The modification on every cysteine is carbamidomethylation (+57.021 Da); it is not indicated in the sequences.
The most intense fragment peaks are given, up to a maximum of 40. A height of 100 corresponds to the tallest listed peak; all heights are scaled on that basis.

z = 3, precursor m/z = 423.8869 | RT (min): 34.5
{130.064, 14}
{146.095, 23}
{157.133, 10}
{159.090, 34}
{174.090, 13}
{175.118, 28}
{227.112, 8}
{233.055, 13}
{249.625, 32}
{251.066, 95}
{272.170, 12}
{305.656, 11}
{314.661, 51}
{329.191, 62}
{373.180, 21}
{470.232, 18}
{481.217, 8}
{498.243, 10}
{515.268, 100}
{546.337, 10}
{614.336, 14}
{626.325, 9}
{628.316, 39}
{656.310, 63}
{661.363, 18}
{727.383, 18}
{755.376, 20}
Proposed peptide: SREPWVWGPR - secure, 99%
Modifications: none
Molecular formula: C59H84N18O14
Calculated mass: 1268.6414 Da
Matched intensity: 64%
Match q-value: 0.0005
From protein: D-isomer specific 2-hydroxyacid dehydrogenase NAD-binding protein (MSMEI_2469, I7G083)
Position in protein: 127-136
Protein's organism: Mycolicibacterium smegmatis
Measured neutral mass: 1268.639 Da
Stretches of unproven order: S1-E3
Marked peaks: 175.118: y1 | 272.170: y2 | 329.191: y3 | 515.268: y4 | 614.336: y5 | 373.180: b3 | 470.232: b4 | 656.310: b5 | 755.376: b6 | 498.243: y4-NH3 | 249.625: y4-NH3²⁺ | 227.112: b2-NH3 | 628.316: a5 | 727.383: a6 | 159.090: immonium W

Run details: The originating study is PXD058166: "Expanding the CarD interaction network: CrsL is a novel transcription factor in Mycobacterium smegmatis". The specimen is from Mycolicibacterium smegmatis. Sample conditions: material: cells; genotype: CarD-FLAG; treatment: anhydrotetracycline induction; dose: 1 ng/mL anhydrotetracycline; time: stationary phase (24 h); medium: Middlebrook 7H9 with 0.2% glycerol and 0.05% Tween 80; extract: anti-FLAG immunoprecipitation eluate. Cleaved with trypsin. For these measurements the instrument was Orbitrap Fusion Lumos and fragmentation was done by HCD.